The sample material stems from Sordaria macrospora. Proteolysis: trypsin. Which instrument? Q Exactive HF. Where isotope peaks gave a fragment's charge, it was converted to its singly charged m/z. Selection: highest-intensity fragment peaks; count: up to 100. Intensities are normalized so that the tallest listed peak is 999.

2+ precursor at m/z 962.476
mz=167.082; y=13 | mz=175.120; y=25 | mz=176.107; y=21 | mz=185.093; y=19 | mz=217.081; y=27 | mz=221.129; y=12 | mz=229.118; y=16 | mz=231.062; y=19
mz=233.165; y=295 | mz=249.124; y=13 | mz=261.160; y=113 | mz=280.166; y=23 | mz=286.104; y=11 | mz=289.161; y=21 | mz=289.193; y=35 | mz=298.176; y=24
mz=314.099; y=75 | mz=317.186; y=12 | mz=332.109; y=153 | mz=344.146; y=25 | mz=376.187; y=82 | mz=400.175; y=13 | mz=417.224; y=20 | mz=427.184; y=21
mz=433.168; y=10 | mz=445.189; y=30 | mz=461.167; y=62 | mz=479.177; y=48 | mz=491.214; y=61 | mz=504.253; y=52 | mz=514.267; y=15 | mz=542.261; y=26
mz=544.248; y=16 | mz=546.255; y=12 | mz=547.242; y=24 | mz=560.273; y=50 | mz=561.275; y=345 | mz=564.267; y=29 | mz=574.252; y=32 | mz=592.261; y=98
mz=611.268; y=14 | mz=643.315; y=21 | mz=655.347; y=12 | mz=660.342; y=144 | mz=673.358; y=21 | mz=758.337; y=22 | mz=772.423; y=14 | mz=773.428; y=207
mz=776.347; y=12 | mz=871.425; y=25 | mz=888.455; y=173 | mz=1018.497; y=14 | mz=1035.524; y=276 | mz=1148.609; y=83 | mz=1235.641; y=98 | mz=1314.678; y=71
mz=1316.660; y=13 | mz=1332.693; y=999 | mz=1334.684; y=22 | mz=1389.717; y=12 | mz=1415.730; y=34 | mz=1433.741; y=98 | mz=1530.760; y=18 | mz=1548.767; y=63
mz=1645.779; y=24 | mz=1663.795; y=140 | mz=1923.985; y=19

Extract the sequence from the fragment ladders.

The 2+ precursor ion, m/z 962.476, has neutral mass 1922.937 Da.

y series, reading in from the C-terminus, initial value water plus a proton (19.018):
y1 175.120: +156.102 = R
y2 289.161: +114.041 = N
y3 417.224: +128.063 = Q
y4 504.253: +87.029 = S
y5 561.275: +57.022 = G
y6 660.342: +99.067 = V
y7 773.428: +113.086 = L/I
y8 888.455: +115.027 = D
y9 1035.524: +147.069 = F
y10 1148.609: +113.085 = L/I
y11 1235.641: +87.032 = S
y12 1332.693: +97.052 = P
y13 1433.741: +101.048 = T
y14 1548.767: +115.026 = D
y15 1663.795: +115.028 = D
Beyond the last y ion, up to the whole peptide (MH+): 260.15 = a gap that could be F + L/I

b series, reading in from the N-terminus, initial value a proton (1.007):
b2 261.160: +260.153 = a gap that could be F + L/I
b3 376.187: +115.027 = D
b4 491.214: +115.027 = D
b5 592.261: +101.047 = T
b7 776.347: +184.086 = a gap that could be P + S

Combined: [260.153 Da]DDTPSLFDLVGSQNR. These steps give only the mass of each gap. Mass does not tell L from I, so L stands for either.

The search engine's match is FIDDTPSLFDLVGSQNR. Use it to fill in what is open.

FI accounts for the 260.153 gap (calc. 260.152).
Whole peptide: calculated 1922.937 Da, measured 1922.937.

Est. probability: 0.99
Fragment matches: [(167.08, "int PS-H2O"), (175.12, "y1"), (185.09, "int PS"), (217.08, "int DT"), (229.12, "int ID"), (231.06, "int DD"), (233.17, "a2"), (261.16, "b2"), (280.17, "int PSL-H2O"), (289.16, "y2"), (298.18, "int PSL"), (314.10, "int DDT-H2O"), (332.11, "int DDT"), (344.15, "int IDD"), (376.19, "b3"), (417.22, "y3"), (491.21, "b4"), (504.25, "y4"), (544.25, "y5-NH3"), (560.27, "int PSLFD"), (561.28, "y5"), (564.27, "a5"), (574.25, "b5-H2O"), (592.26, "b5"), (643.32, "y6-NH3"), (660.34, "y6"), (673.36, "int PSLFDL"), (758.34, "b7-H2O"), (773.43, "y7"), (776.35, "b7"), (871.43, "b8-H2O"), (888.46, "y8"), (1018.50, "b9-H2O"), (1035.52, "y9"), (1148.61, "y10"), (1235.64, "y11"), (1314.68, "y12-H2O"), (1332.69, "y12"), (1415.73, "y13-H2O"), (1433.74, "y13"), (1530.76, "y14-H2O"), (1548.77, "y14"), (1645.78, "y15-H2O"), (1663.80, "y15")]